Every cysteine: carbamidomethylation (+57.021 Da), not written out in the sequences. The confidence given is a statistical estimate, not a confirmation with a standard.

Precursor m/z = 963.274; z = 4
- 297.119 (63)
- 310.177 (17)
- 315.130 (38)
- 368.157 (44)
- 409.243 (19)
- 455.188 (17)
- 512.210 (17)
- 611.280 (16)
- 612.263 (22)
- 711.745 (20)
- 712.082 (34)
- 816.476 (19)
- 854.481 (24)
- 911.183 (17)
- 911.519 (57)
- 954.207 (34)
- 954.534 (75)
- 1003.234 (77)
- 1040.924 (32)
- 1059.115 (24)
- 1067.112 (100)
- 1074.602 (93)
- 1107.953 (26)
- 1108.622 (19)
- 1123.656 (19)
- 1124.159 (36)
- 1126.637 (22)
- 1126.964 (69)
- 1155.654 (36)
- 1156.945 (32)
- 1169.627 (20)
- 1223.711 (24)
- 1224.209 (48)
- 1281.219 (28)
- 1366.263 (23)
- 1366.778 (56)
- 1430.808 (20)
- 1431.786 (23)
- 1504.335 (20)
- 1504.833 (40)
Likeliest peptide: EANASGVTLFEGLDSILPPSRPSGLPLRLPLQDVYK
Confidence: probable
Molecular formula: C174H281N45O53; Calculated monoisotopic mass: 3849.0676 Da; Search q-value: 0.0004; Observed mass: 3849.067 Da; Stretches of unproven order: E1-N3, G6-V7, G12-L13, S15-I16, P18-D33, Y35-K36
Peak assignments: 1067.112 y19^2 | 1074.602 y29^3 | 1003.234 y27^3 | 954.534 y26^3 13C | 1126.964 y31^3 13C | 297.119 b3-18 | 1224.209 y22^2 13C | 368.157 b4-18 | 1504.833 y27^2 13C | 315.130 b3 | 1155.654 y32^3 | 1124.159 y20^2 13C | 712.082 y19^3 13C | 954.207 y26^3 | 1040.924 y28^3 | 1281.219 y23^2 | 854.481 y23^3 | 1223.711 y22^2 | 1366.263 y25^2 | 612.263 b7-17 | 1126.637 y31^3 | 1430.808 y26^2 | 711.745 y19^3 | 1504.335 y27^2 | 409.243 y3 | 1123.656 y20^2 | 455.188 b5-18 | 310.177 y2 | 911.183 y25^3 | 512.210 b6-18 | 611.280 b7-18

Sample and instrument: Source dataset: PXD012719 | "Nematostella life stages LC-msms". The origin of the sample is Nematostella vectensis. Proteolysis: trypsin. Instrument and fragmentation method: Q Exactive, HCD.